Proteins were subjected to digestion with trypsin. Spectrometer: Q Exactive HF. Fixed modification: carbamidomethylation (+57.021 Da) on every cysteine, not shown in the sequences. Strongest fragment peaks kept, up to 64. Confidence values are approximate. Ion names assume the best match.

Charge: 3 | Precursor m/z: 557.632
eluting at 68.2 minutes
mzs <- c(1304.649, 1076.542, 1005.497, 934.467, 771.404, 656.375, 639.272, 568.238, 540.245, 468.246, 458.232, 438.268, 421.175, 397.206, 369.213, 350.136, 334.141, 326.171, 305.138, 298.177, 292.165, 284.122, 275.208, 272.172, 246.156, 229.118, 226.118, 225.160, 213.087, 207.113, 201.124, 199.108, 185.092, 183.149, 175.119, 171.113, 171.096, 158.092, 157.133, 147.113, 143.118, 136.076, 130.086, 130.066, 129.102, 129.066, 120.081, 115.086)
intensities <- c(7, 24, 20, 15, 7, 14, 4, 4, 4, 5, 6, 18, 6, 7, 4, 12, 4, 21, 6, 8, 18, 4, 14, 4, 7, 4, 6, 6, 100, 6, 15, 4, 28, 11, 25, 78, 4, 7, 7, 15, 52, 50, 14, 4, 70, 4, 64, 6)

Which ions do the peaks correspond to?
147.113	y(1) +K
275.208	y(2) +K
438.268	y(3) +Y
656.375	y(5) +AF
771.404	y(6) +D
934.467	y(7) +Y
1005.497	y(8) +A
1076.542	y(9) +A
1304.649	y(11) +DI
171.113	b(2) +VA
129.102	y(1)-H2O
130.086	y(1)-NH3
143.118	a(2)
185.092	internal PD-CO
201.124	internal DI-CO
213.087	internal PD
229.118	internal DI
292.165	internal YK
326.171	internal PDI
334.141	internal DAF
350.136	internal AYD
397.206	internal PDIA
468.246	internal PDIAA
120.081	Imm-F
136.076	Imm-Y

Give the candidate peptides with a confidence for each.
VAVPDIAAYDAFYKK
ID confidence: confident
Could also be: none found

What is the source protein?
Transcriptional regulator, AsnC family (SAMN04488557_4156, A0A1I7NWT5, Hyphomicrobium facile), residues 109 to 123; number of other genes with the same peptide: 1.